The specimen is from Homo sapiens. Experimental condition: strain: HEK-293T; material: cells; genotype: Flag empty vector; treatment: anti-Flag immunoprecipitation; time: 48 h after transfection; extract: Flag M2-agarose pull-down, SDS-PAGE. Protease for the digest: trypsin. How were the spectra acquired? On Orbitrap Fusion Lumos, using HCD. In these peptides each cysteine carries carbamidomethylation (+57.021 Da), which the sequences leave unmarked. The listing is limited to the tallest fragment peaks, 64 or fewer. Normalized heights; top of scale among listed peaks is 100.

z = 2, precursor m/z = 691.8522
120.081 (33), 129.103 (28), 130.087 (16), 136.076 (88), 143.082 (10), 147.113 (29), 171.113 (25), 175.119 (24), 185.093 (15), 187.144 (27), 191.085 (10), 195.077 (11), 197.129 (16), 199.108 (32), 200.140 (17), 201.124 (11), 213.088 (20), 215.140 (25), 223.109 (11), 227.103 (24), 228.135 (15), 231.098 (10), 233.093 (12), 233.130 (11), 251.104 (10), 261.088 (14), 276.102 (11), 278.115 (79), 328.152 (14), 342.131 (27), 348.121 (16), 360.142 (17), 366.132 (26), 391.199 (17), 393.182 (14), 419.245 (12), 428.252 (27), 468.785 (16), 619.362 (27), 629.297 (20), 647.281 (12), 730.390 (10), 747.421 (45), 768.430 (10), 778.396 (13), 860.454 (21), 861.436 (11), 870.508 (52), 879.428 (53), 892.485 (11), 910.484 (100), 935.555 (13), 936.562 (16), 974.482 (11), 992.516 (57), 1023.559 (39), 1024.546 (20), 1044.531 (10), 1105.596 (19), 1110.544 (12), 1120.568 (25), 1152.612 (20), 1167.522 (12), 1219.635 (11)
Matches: unidentified